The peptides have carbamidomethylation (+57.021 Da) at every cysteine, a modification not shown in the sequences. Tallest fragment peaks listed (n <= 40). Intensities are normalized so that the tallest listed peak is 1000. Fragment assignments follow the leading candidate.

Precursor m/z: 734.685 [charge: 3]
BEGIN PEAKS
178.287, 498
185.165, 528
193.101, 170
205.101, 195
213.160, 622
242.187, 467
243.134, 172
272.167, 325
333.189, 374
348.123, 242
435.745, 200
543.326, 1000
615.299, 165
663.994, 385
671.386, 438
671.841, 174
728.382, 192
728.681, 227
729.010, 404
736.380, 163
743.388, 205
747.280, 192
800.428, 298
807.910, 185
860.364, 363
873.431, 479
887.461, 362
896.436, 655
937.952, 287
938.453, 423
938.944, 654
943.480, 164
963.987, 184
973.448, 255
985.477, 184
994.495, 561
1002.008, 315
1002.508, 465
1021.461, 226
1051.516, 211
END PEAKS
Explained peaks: {"y3 +GTR": 333.189, "y5 +PI": 543.326, "y5(2+)": 272.167, "y6 +Q": 671.386, "y7 +E": 800.428, "y8 +S": 887.461, "y11(2+) +NNN": 615.299, "y12(2+) +L": 671.841, "y13(2+) +L": 728.382, "b7": 747.280, "b8 +L": 860.364, "b9 +L": 973.448, "parent-H2O(3+)": 728.681, "parent-NH3(3+)": 729.010}
Candidates: {"FDGN(-nh3)ACVLLNNNSEQPIGTR": 0.35}

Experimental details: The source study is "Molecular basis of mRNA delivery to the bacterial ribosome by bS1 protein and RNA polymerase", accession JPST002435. The specimen is from Escherichia coli. Conditions of this sample: fraction: peptide SEC fraction 9. Proteins were proteolysed with trypsin. The instrument in this experiment was Orbitrap Fusion Lumos; ions were fragmented by HCD.